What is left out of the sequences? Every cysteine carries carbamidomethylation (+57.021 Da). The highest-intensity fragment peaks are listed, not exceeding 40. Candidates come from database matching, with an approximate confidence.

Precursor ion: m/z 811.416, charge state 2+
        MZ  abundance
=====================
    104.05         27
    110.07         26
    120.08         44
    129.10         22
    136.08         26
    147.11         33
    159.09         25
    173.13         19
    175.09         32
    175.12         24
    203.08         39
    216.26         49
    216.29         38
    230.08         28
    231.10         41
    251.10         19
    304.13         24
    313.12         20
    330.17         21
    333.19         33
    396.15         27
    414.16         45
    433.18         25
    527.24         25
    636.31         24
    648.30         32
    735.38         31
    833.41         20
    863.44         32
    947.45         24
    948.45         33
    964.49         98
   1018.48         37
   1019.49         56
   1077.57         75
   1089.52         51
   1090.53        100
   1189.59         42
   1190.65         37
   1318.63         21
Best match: DNTTLLTQVQTTMR (0.99)
Modifications: none
Chemical formula: C66H116N20O25S
Share of listed intensity explained: 34%
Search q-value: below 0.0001
From protein: Dynactin subunit 2 (DCTN2, Q13561)
Residues: 366-379
Taxon: Homo sapiens
Observed mass: 1620.817 Da
Order taken from the database: D1-N2, Q10-M13
Peak assignments:
  104.05 immonium M
  175.12 y1
  230.08 b2
  313.12 b3-H2O
  414.16 b4-H2O
  527.24 b5-H2O
  636.31 y5
  735.38 y6
  863.44 y7
  947.45 y8-NH3
  964.49 y8
  1077.57 y9
  1190.65 y10

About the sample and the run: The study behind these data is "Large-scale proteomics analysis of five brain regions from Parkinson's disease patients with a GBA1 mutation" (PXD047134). Species of origin: Homo sapiens. Sample conditions: material: brain tissue; clinical group: idiopathic Parkinson's disease. The peptides come from proteins digested with trypsin. The measurements used Q Exactive HF as the mass spectrometer and HCD for fragmentation.